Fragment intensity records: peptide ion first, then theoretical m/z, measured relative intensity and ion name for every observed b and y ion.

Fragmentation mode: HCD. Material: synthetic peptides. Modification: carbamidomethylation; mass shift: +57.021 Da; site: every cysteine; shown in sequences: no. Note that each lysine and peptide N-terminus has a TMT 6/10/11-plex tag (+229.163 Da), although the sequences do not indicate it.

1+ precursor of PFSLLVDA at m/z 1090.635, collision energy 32
474.291 270 (b2)
561.323 599 (b3)
674.407 839 (b4)
787.492 999 (b5)
886.560 500 (b6)
1001.587 470 (b7)

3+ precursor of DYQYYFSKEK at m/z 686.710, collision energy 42
345.197 999 (b1)
376.276 450 (y1)
431.792 40 (y3++)
475.308 60 (y4++)
505.318 240 (y2)
508.260 360 (b2)
548.842 70 (y5++)
630.374 60 (y6++)
636.319 639 (b3)
711.905 40 (y7++)
775.935 20 (y8++)
799.382 300 (b4)
841.927 10 (b9++)
857.466 30 (y9++)
862.576 30 (y3)
949.608 80 (y4)
962.446 150 (b5)
1096.677 60 (y5)
1109.514 70 (b6)
1196.546 30 (b7)
1259.740 20 (y6)

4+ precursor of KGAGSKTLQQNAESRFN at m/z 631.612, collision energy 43
133.061 320 (y1)
280.129 260 (y2)
294.218 220 (b1++)
322.728 160 (b2++)
358.247 270 (b3++)
386.758 130 (b4++)
406.271 190 (b6+++)
439.953 629 (b7+++)
477.648 739 (b8+++)
520.334 999 (b9+++)
523.262 769 (y4)
563.021 619 (b10+++)
587.428 180 (b1)
601.035 809 (b11+++)
608.903 110 (b6++)
624.714 290 (b12+++)
652.305 220 (y5)
659.427 270 (b7++)
667.728 240 (b13+++)
696.739 210 (b14+++)
715.487 160 (b3)
715.969 300 (b8++)
723.342 390 (y6)
779.998 330 (b9++)
837.385 320 (y7)
844.027 100 (b10++)
965.444 170 (y8)
1093.502 210 (y9)

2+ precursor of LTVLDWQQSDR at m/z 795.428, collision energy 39
175.119 999 (y1)
290.146 60 (y2)
343.254 559 (b1)
377.178 80 (y3)
444.302 430 (b2)
505.237 60 (y4)
543.370 270 (b3)
633.295 40 (y5)
656.454 130 (b4)
771.481 549 (b5)
819.374 629 (y6)
934.401 60 (y7)
957.561 50 (b6)
1047.485 60 (y8)
1085.619 30 (b7)
1146.554 40 (y9)
1247.601 100 (y10)
1415.737 30 (b10)

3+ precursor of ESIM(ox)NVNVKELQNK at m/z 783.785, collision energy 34
359.213 999 (b1)
376.276 999 (y1)
446.245 714 (b2)
490.319 714 (y2)
559.329 571 (b3)
609.385 571 (y6++)
618.377 571 (y3)
658.919 285 (y7++)
706.364 143 (b4)
715.940 428 (y8++)
731.461 714 (y4)
745.426 285 (b9++)
765.474 285 (y9++)
809.947 428 (b10++)
820.407 143 (b5)
822.496 285 (y10++)
860.504 714 (y5)
866.489 143 (b11++)
930.519 143 (b12++)
996.072 143 (y13++)

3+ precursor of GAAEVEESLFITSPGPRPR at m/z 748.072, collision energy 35
120.081 856 (imm. F)
175.119 714 (y1)
272.172 285 (y2)
340.204 428 (y6++)
358.229 143 (b2)
383.720 285 (y7++)
429.266 143 (b3)
434.243 285 (y8++)
490.785 143 (y9++)
558.308 999 (b4)
564.320 285 (y10++)
657.377 999 (b5)
664.378 571 (y12++)
679.400 714 (y6)
728.899 428 (y13++)
766.432 428 (y7)
786.419 999 (b6)
842.954 285 (y15++)
867.480 714 (y8)
907.476 143 (y16++)
915.462 571 (b7)
942.994 143 (y17++)
980.564 428 (y9)
986.023 143 (b17++)
1002.494 999 (b8)
1034.549 285 (b18++)
1115.578 571 (b9)
1127.632 285 (y10)
1262.647 428 (b10)

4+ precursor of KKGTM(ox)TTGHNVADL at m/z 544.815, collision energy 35
132.102 90 (y1)
247.129 120 (y2)
318.166 10 (y3)
368.257 10 (b4+++)
417.268 20 (b5+++)
484.633 80 (b7+++)
503.641 410 (b8+++)
549.327 999 (b9+++)
587.341 599 (b10+++)
620.364 50 (b11+++)
644.043 20 (b12+++)
675.923 10 (b6++)
682.385 60 (b13+++)
726.447 30 (b7++)
754.957 140 (b8++)
823.487 30 (b9++)

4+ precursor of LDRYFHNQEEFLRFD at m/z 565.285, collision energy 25
281.113 70 (y2)
349.187 120 (y5++)
392.543 220 (b7+++)
435.230 679 (b8+++)
437.214 190 (y3)
458.281 90 (b2)
462.761 50 (b5++)
478.244 999 (b9+++)
521.258 979 (b10+++)
531.290 500 (b6++)
550.298 370 (y4)
570.281 60 (b11+++)
588.312 330 (b7++)
599.280 70 (y9++)
600.953 60 (y13+++)
652.341 140 (b8++)
697.367 559 (y5)
716.862 140 (b9++)
781.383 200 (b10++)
826.409 470 (y6)
854.918 40 (b11++)
955.452 240 (y7)

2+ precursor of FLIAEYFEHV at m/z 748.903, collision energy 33
255.145 999 (y2)
377.239 130 (b1)
384.188 170 (y3)
490.323 200 (b2)
531.256 80 (y4)
603.407 240 (b3)
674.444 210 (b4)
690.363 430 (b9++)
694.320 70 (y5)
803.486 619 (b5)
823.362 20 (y6)
894.399 30 (y7)
966.550 460 (b6)
1007.483 20 (y8)
1113.618 260 (b7)
1120.567 20 (y9)
1242.661 579 (b8)

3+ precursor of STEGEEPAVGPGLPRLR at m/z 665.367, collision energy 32
175.119 200 (y1)
271.182 60 (y4++)
288.203 40 (y2)
317.202 90 (b1)
327.724 20 (y5++)
404.761 170 (y7++)
418.250 70 (b2)
433.272 260 (y8++)
482.806 100 (y9++)
518.325 20 (y10++)
541.357 110 (y4)
547.292 230 (b3)
566.851 370 (y11++)
604.314 220 (b4)
631.372 60 (y12++)
654.441 20 (y5)
711.462 40 (y6)
724.404 70 (y14++)
733.357 629 (b5)
788.926 20 (y15++)
808.515 200 (y7)
839.450 40 (y16++)
853.949 40 (b15++)
862.399 999 (b6)
865.537 350 (y8)
910.491 50 (b16++)
959.452 100 (b7)
964.605 90 (y9)
1030.489 300 (b8)
1035.642 50 (y10)
1129.557 50 (b9)
1132.695 70 (y11)
1186.579 40 (b10)